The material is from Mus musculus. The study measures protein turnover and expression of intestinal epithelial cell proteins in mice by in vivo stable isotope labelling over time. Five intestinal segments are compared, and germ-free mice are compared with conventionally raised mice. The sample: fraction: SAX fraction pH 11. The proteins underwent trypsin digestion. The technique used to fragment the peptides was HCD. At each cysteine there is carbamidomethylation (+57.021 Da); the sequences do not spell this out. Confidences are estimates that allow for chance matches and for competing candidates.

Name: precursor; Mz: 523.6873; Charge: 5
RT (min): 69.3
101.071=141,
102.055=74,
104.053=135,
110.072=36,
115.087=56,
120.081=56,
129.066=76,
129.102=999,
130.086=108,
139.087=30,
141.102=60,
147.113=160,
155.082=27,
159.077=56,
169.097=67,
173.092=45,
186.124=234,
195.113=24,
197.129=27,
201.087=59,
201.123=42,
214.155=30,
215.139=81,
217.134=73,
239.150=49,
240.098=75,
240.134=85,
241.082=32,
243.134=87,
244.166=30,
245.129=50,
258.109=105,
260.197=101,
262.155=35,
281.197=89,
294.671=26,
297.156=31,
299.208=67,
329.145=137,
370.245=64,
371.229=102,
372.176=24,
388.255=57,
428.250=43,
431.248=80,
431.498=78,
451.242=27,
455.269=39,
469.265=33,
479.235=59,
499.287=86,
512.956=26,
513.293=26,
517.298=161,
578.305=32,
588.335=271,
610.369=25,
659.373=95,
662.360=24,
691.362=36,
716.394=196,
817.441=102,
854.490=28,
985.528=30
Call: GKLEEQKPERVKPFMTGAAEQIK
Reliability: confident
PTMs: none | Chemical formula: C115H192N32O35S | Calculated monoisotopic mass: 2613.3949 Da | Mass error: +2.0 ppm | Bond coverage: 11 of 22 | Protein: Translationally-controlled tumor protein (Tpt1, P63028) | Location: 101-123 | Species: Mus musculus | Order not shown by the fragments: G1-K2, E5-M15
Explained peaks: 101.071 immonium Q | 102.055 immonium E | 104.053 immonium M | 120.081 immonium F | 129.066 internal GA | 129.102 y1-H2O | 130.086 y1-NH3 | 141.102 b3-H2O++ | 147.113 y1 | 159.077 internal TG | 169.097 b2-NH3 | 173.092 internal AE-CO | 186.124 b2 | 201.087 internal AE | 215.139 internal LE-CO | 217.134 internal PF-CO | 240.098 internal EQ-H2O | 243.134 internal LE | 245.129 internal PF | 258.109 internal EQ | 260.197 y2 | 281.197 b3-H2O | 294.671 y5++ | 299.208 b3 | 329.145 internal AEQ | 370.245 y3-H2O | 371.229 y3-NH3 | 372.176 internal LEE | 388.255 y3 | 428.250 b4 | 499.287 y4-H2O | 517.298 y4 | 588.335 y5 | 610.369 internal PERVK | 659.373 y6 | 716.394 y7 | 817.441 y8